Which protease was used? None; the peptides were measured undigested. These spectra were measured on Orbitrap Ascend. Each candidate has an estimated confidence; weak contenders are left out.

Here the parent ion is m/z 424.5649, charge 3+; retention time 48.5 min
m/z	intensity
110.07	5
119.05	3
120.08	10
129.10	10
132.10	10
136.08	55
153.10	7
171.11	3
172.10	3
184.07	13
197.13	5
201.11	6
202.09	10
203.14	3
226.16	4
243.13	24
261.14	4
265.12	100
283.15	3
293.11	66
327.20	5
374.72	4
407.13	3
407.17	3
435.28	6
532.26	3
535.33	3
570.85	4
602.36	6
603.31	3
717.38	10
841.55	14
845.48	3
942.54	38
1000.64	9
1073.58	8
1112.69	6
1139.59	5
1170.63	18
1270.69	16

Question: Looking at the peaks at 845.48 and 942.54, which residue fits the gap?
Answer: The peaks are 97.06 apart, matching proline (P) with residue mass 97.05.

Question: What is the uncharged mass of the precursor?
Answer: Multiplying (m/z − 1.00728) by 3 gives a neutral mass of 1270.673 Da.

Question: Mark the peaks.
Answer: 132.10 y1, 602.36 y5, 717.38 y6, 845.48 y7, 942.54 y8, 1073.58 y9, 1170.63 y10, 171.11 a2

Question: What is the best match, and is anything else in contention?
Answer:
#1 TPMPKDVRQSL (99%)

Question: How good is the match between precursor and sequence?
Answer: By calculation the m/z is 424.5641, which means an error of +2.0 ppm.